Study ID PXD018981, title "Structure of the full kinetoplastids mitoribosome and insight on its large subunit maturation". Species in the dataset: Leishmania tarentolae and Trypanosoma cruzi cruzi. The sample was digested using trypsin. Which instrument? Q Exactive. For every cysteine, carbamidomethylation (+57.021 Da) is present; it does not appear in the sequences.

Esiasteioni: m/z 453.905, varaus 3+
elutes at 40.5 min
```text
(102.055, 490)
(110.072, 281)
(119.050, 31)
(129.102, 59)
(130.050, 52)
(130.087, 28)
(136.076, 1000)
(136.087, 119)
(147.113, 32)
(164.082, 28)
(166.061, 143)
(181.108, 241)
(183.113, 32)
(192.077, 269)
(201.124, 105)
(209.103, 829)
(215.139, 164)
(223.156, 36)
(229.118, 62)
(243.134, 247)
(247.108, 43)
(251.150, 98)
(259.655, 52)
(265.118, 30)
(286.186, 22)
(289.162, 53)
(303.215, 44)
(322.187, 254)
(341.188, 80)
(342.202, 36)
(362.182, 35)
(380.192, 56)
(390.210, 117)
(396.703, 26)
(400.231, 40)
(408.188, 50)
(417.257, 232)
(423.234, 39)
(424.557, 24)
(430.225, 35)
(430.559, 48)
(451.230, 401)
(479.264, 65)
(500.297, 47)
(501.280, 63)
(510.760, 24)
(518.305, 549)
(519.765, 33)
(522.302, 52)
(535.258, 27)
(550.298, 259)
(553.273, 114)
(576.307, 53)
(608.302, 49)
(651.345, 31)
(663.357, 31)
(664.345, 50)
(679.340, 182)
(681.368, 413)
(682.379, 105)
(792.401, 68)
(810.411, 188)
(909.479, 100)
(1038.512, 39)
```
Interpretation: AHLEVEYTNRK (very strong)
Calculated monoisotopic mass: 1358.6943 Da; Matched intensity: 86%; Backbone bonds with an ion: 10 of 10; From protein: Pentacotripeptide-repeat region of PRORP domain-containing protein (LtaPh_2904451, A0A640KL19); Position in protein: 512-522; Organism: Leishmania tarentolae; Observed mass: 1358.693 Da
Ions assigned: 136.08 (imm. Y); 209.10 (b2); 518.31 (y4); 102.06 (imm. E); 681.37 (y5); 451.23 (b4); 110.07 (imm. H); 550.30 (b5); 322.19 (b3); 243.13 (int(LE)); 181.11 (a2); 417.26 (y3); 810.41 (y6); 679.34 (b6); 215.14 (int(LE-CO)); 201.12 (int(EV-CO)); 909.48 (y7); 251.15 (int(HL)); 341.19 (y5²⁺); 792.40 (y6-H2O); 479.26 (int(HLEV)); 501.28 (y4-NH3); 229.12 (int(EV)); 129.10 (y1-H2O); 380.19 (int(HLE)); 576.31 (y9²⁺); 259.66 (y4²⁺); 522.30 (a5); 664.35 (y5-NH3); 430.56 (y10³⁺+i); 500.30 (y4-H2O); 303.22 (y2); 247.11 (int(YT-H2O)); 400.23 (y3-NH3); 1038.51 (y8); 423.23 (a4); 342.20 (int(LEV)); 223.16 (int(HL-CO)); 430.23 (y10³⁺); 362.18 (int(HLE-H2O)); 519.77 (y8²⁺); 147.11 (y1); 651.35 (a6); 663.36 (y5-H2O); 265.12 (int(YT)); 130.09 (y1-NH3); 396.70 (y6-H2O²⁺); 510.76 (y8-H2O²⁺); 286.19 (y2-NH3)